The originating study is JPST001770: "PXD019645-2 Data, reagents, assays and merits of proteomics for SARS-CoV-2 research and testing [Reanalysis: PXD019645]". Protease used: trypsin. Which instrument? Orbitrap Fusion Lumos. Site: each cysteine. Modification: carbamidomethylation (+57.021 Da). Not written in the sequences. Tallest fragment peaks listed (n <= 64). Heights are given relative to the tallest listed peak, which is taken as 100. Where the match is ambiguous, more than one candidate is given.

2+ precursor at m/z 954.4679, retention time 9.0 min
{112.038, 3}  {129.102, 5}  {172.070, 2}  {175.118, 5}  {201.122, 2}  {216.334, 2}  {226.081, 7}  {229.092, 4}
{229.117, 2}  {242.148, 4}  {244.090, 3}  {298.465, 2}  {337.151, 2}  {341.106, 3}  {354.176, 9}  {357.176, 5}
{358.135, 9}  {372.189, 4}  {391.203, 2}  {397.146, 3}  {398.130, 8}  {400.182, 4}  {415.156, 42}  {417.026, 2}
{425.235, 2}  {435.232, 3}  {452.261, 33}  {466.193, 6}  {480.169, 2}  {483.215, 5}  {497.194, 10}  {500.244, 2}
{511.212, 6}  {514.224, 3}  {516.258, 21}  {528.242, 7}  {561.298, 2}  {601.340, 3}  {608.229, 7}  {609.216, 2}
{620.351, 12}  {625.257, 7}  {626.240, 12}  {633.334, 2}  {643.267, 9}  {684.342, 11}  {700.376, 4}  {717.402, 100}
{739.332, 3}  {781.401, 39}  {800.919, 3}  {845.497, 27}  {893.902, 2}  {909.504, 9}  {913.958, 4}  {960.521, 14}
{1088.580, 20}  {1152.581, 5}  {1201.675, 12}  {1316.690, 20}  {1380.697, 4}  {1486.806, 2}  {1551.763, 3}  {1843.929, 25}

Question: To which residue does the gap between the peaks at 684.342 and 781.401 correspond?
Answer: The gap comes to 97.059. The residue that fits is proline (P), residue mass 97.053.

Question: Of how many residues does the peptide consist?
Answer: Its length is 17 residues.

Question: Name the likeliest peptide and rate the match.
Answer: (ac)-SNNGLDIQDKPPAPPM(ox)R
Assignment confidence: secure, 99%
Not ruled out: n/a

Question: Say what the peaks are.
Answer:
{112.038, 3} [?]  {129.102, 5} [?]  {172.070, 2} [?]  {175.118, 5} [y1+]  {201.122, 2} [?]  {216.334, 2} [?]  {226.081, 7} [b2-H2O+]  {229.092, 4} [?]
{229.117, 2} [?]  {242.148, 4} [?]  {244.090, 3} [b2+]  {298.465, 2} [?]  {337.151, 2} [?]  {341.106, 3} [b3-NH3+]  {354.176, 9} [?]  {357.176, 5} [internal DIQ]
{358.135, 9} [b3+]  {372.189, 4} [internal QDK]  {391.203, 2} [?]  {397.146, 3} [b4-H2O+]  {398.130, 8} [b4-NH3+]  {400.182, 4} [internal NGLD]  {415.156, 42} [b4+]  {417.026, 2} [?]
{425.235, 2} [?]  {435.232, 3} [?]  {452.261, 33} [y4-CH4SO+]  {466.193, 6} [?]  {480.169, 2} [?]  {483.215, 5} [?]  {497.194, 10} [?]  {500.244, 2} [a5+]
{511.212, 6} [b5-NH3+]  {514.224, 3} [?]  {516.258, 21} [y4+]  {528.242, 7} [b5+]  {561.298, 2} [?]  {601.340, 3} [y11-CH4SO++]  {608.229, 7} [?]  {609.216, 2} [?]
{620.351, 12} [y6-CH4SO+]  {625.257, 7} [b6-H2O+]  {626.240, 12} [b6-NH3+]  {633.334, 2} [y11++]  {643.267, 9} [b6+]  {684.342, 11} [y6+]  {700.376, 4} [?]  {717.402, 100} [y7-CH4SO+]
{739.332, 3} [b7-NH3+]  {781.401, 39} [y7+]  {800.919, 3} [?]  {845.497, 27} [y8-CH4SO+]  {893.902, 2} [?]  {909.504, 9} [y8+]  {913.958, 4} [?]  {960.521, 14} [y9-CH4SO+]
{1088.580, 20} [y10-CH4SO+]  {1152.581, 5} [y10+]  {1201.675, 12} [y11-CH4SO+]  {1316.690, 20} [y12-CH4SO+]  {1380.697, 4} [y12+]  {1486.806, 2} [y14-CH4SO+]  {1551.763, 3} [?]  {1843.929, 25} [?]

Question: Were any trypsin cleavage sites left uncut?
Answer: Zero missed sites.

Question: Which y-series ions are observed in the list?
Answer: y1, y4, y6, y7, y8, y10, y11 and y12.

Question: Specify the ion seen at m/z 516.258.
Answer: m/z 516.258: y4+, the last 4 residues (PPMR), charge 1+.